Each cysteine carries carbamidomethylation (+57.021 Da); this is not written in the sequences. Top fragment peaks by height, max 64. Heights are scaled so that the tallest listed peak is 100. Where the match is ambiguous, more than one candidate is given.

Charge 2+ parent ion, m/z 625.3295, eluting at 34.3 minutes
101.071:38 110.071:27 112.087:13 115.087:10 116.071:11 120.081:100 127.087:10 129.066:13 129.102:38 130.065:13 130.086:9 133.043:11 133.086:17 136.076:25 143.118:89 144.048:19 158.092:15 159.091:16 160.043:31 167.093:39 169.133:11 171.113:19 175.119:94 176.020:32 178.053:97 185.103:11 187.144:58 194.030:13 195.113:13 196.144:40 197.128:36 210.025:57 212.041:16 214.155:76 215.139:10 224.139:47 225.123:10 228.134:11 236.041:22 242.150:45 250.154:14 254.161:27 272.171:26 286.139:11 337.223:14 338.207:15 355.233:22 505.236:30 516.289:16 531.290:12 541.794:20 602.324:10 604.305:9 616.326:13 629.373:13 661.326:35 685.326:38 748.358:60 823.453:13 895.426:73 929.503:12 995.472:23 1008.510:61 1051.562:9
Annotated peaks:
175.12  y(1)
505.24  y(5)
604.31  y(6)
661.33  y(7)
748.36  y(8)
895.43  y(9)
1008.51  y(10)
242.15  b(2)
355.23  b(3)
158.09  y(1)-NH3
224.14  b(2)-H2O
225.12  b(2)-NH3
337.22  b(3)-H2O
338.21  b(3)-NH3
101.07  a(1)
214.16  a(2)
616.33  p-H2O 2+
112.09  imm. R-NH3
120.08  imm. F
Rank 1: QLIFSGVGGTDR (confidence 0.99)
Modifications: none | Elemental formula: C54H88N16O18 | Precursor mass error: -1.4 ppm | Cleavages seen: 7 of 11 | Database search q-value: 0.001

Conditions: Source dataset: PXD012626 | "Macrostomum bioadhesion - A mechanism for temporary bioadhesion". Organism: Macrostomum lignano. Sample details: strain: DV1; material: adhesive footprints. Proteins were proteolysed with trypsin. Fragmentation: HCD; instrument: Q Exactive.